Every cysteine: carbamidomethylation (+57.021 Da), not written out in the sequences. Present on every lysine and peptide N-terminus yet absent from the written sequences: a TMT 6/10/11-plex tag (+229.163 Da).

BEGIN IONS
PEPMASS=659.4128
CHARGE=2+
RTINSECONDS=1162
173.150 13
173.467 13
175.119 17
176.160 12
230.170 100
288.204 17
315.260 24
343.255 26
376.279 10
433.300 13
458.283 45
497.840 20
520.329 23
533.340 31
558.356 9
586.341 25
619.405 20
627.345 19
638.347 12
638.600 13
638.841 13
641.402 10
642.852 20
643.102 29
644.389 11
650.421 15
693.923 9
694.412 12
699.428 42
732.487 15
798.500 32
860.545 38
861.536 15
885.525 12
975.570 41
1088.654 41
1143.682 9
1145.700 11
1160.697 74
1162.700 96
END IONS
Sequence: LDGLAVSGK, probability 0.70 / LDGALVSGK, probability 0.30
The peaks leave doubt about the order of one residue pair.
Precursor neutral mass: 1316.811 Da
Fragment matches for the first candidate:
230.170 → intact tag
315.260 → a1
343.255 → b1
376.279 → y1
433.300 → y2
458.283 → b2
520.329 → y3
619.405 → y4
650.421 → parent-H2O^2
699.428 → b5
798.500 → b6
860.545 → y7
885.525 → b7
975.570 → y8

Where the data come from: Taxonomy: Chlamydomonas reinhardtii. Recorded for this sample: material: extracellular vesicles from culture medium. enzyme=trypsin. Recorded with HCD fragmentation (instrument: Orbitrap Fusion).